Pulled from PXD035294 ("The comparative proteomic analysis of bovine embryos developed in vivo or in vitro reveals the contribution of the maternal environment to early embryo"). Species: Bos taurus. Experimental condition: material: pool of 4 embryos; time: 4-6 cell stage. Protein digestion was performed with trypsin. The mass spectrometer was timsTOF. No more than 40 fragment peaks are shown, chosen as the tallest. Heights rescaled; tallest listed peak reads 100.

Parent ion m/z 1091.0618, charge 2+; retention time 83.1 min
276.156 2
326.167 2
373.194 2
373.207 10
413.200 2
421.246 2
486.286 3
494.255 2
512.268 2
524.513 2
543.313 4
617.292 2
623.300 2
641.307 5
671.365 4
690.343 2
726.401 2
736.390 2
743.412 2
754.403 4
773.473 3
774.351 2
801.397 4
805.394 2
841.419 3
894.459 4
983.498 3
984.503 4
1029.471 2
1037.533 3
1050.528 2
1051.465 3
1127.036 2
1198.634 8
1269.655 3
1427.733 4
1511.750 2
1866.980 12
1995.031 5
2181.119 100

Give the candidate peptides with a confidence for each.
VSEPVELSAAAEVVEQGLPEK
Conf.: very strong, 99%
Not ruled out: -

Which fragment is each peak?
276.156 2 y2
326.167 2 internal EPV
373.194 2 ?
373.207 10 y3
413.200 2 b4
421.246 2 ?
486.286 3 y4
494.255 2 b5-H2O
512.268 2 b5
524.513 2 ?
543.313 4 y5
617.292 2 ?
623.300 2 b6-H2O
641.307 5 b6
671.365 4 y6
690.343 2 ?
726.401 2 a7
736.390 2 b7-H2O
743.412 2 ?
754.403 4 b7
773.473 3 ?
774.351 2 ?
801.397 4 ?
805.394 2 ?
841.419 3 b8
894.459 4 b9-H2O
983.498 3 b10
984.503 4 ?
1029.471 2 ?
1037.533 3 ?
1050.528 2 ?
1051.465 3 ?
1127.036 2 ?
1198.634 8 y11
1269.655 3 y12
1427.733 4 y14
1511.750 2 ?
1866.980 12 ?
1995.031 5 y19
2181.119 100 precursor

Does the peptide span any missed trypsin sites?
No, none.

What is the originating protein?
Eukaryotic translation initiation factor 5B (EIF5B, F1N6Y7), residues 463 to 483.

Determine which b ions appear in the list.
b4, b5, b6, b7, b8 and b10.